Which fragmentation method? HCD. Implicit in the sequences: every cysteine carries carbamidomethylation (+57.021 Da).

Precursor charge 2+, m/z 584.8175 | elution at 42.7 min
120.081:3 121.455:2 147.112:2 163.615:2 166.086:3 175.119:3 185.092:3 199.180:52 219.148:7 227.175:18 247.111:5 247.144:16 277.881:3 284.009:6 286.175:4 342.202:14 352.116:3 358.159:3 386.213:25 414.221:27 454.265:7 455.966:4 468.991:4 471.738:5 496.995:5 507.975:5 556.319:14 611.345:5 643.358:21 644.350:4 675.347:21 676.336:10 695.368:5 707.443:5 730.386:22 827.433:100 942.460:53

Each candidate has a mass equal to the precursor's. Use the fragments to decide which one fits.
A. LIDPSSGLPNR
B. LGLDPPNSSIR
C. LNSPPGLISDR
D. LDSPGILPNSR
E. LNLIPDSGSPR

It is A, LIDPSSGLPNR. Count the b and y ions that match: 10 for A, 1 for B, 1 for C, 1 for D and 1 for E.

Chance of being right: 0.99
Peaks accounted for: 175.12 y1, 185.09 int(PS), 199.18 a2, 227.18 b2, 342.20 b3, 386.21 y3, 414.22 y8++, 471.74 y9++, 556.32 y5, 730.39 y7, 827.43 y8, 942.46 y9